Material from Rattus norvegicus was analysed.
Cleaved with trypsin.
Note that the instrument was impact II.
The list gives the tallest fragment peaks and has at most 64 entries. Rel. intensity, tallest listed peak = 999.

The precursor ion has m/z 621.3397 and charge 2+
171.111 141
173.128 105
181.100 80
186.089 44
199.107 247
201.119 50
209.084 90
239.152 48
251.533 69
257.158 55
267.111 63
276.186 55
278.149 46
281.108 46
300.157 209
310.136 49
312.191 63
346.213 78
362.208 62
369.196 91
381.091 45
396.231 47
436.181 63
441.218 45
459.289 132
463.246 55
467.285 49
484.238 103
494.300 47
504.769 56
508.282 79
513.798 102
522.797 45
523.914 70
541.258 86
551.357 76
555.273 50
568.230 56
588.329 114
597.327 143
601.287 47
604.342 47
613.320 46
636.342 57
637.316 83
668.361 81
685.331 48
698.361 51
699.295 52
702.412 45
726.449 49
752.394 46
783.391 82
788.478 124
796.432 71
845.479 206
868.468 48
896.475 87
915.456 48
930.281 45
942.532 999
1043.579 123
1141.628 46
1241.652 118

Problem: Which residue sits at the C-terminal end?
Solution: Lysine (K)

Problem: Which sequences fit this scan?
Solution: TPTPGSLELAQK
Probability correct: 99%

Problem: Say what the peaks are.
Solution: 346.213 -> y3, 459.289 -> y4, 588.329 -> y5, 845.479 -> y8, 942.532 -> y9, 1043.579 -> y10, 199.107 -> b2, 300.157 -> b3, 541.258 -> b6, 783.391 -> b8, 896.475 -> b9, 463.246 -> y9-NH3(2+), 181.100 -> b2-H2O, 636.342 -> b7-H2O, 171.111 -> a2, 484.238 -> internal PGSLE, 597.327 -> internal PGSLEL

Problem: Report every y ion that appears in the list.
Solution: y3, y4, y5, y8, y9 and y10.